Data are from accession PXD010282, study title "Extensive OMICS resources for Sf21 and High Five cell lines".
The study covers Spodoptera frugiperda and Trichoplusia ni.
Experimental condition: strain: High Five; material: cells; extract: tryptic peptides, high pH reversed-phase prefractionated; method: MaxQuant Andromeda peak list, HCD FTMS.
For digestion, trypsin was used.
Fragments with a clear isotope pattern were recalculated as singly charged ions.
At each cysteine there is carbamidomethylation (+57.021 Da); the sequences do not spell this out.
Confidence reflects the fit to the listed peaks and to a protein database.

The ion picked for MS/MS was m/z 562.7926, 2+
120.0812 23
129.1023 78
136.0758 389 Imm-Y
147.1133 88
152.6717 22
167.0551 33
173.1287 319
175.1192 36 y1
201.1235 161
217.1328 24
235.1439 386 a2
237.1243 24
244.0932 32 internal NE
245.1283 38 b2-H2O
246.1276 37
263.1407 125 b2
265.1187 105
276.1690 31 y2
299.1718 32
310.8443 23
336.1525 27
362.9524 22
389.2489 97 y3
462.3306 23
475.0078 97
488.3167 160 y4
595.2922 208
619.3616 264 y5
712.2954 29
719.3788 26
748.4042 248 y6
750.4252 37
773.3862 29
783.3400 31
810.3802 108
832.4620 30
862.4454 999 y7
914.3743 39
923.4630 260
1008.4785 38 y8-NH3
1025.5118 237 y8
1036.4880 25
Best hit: VYNEMVITR
Confidence: 0.99
Not ruled out: none close
Formula: C49H81N13O15S | Monoisotopic mass: 1123.5696 Da | Precursor mass error: +0.9 ppm | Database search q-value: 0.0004 | Organism: Trichoplusia ni | Order not fixed by the main ion series: none